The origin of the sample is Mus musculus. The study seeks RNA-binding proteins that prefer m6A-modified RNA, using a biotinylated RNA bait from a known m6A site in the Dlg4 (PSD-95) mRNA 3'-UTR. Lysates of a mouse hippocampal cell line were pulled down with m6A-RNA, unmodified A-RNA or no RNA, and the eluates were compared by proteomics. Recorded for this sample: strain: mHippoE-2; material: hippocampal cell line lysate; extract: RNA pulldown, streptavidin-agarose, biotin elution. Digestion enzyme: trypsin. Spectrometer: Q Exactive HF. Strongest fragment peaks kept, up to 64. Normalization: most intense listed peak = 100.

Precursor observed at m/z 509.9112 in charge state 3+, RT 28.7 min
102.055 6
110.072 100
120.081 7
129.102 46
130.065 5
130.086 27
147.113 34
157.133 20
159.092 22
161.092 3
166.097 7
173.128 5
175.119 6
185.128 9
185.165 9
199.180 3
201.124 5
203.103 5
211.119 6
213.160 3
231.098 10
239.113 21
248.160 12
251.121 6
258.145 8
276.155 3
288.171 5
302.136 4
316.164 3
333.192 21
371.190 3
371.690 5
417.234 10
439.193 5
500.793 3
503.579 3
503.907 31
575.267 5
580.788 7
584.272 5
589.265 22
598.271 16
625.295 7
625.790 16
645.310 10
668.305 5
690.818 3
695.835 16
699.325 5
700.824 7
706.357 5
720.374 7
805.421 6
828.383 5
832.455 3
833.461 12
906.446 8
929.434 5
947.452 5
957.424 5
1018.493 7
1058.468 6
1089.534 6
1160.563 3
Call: HTEAAAAQ[+0.9840]REEWK (prob. 0.95)
Modified residues: deamidation on Q8
Precursor mass error: +0.3 ppm
Backbone bonds with an ion: 8 of 12
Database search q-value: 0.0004
Protein: Heterogeneous nuclear ribonucleoprotein D0 (Hnrnpd, Q60668)
Order taken from the database: A7-E11
Marked peaks:
102.055 6 imm. E
110.072 100 imm. H
120.081 7 unassigned
129.102 46 y1-H2O
130.065 5 unassigned
130.086 27 y1-NH3
147.113 34 y1
157.133 20 unassigned
159.092 22 imm. W
161.092 3 unassigned
166.097 7 unassigned
173.128 5 unassigned
175.119 6 unassigned
185.128 9 unassigned
185.165 9 unassigned
199.180 3 unassigned
201.124 5 unassigned
203.103 5 internal TE-CO
211.119 6 a2
213.160 3 unassigned
231.098 10 internal TE
239.113 21 b2
248.160 12 unassigned
251.121 6 unassigned
258.145 8 unassigned
276.155 3 unassigned
288.171 5 unassigned
302.136 4 internal TEA
316.164 3 y2-NH3
333.192 21 y2
371.190 3 unassigned
371.690 5 unassigned
417.234 10 unassigned
439.193 5 b4
500.793 3 unassigned
503.579 3 unassigned
503.907 31 p-H2O(3+)
575.267 5 unassigned
580.788 7 y10(2+)
584.272 5 unassigned
589.265 22 b11-H2O(2+)
598.271 16 b11(2+)
625.295 7 unassigned
625.790 16 unassigned
645.310 10 y11(2+)
668.305 5 unassigned
690.818 3 unassigned
695.835 16 y12(2+)
699.325 5 unassigned
700.824 7 unassigned
706.357 5 unassigned
720.374 7 unassigned
805.421 6 unassigned
828.383 5 unassigned
832.455 3 unassigned
833.461 12 unassigned
906.446 8 unassigned
929.434 5 unassigned
947.452 5 y7
957.424 5 unassigned
1018.493 7 y8
1058.468 6 unassigned
1089.534 6 y9
1160.563 3 y10